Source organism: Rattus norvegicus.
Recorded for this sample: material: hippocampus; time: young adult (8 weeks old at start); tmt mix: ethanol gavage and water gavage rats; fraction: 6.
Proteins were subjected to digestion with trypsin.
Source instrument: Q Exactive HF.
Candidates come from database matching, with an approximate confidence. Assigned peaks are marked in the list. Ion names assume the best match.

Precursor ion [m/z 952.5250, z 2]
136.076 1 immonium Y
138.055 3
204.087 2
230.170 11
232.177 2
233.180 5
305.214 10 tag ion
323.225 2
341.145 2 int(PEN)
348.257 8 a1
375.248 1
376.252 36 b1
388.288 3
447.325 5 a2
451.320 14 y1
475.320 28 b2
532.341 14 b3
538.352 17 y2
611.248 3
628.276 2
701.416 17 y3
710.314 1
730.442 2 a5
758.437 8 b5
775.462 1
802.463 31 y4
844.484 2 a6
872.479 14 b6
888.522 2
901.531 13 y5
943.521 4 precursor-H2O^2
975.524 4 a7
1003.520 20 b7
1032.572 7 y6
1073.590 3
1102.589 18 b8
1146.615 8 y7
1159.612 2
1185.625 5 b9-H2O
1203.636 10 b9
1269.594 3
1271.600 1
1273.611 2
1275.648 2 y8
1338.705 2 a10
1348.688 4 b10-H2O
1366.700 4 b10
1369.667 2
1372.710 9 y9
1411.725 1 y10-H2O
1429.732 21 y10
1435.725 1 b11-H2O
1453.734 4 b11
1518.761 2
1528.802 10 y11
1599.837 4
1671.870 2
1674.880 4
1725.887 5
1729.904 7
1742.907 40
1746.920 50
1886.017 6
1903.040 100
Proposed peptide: [+304.2071]-AVGPENMVTYSK[+304.2071] (near certain)
Modifications: a TMTpro tag on the N-terminus and a TMTpro tag on K12
Molecular formula: C72[13C]14H140N16[15N]4O25S
Error: -0.8 ppm
Share of listed intensity explained: 57%
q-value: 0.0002
Species: Rattus norvegicus
Neutral mass: 1903.035 Da
Order taken from the database: none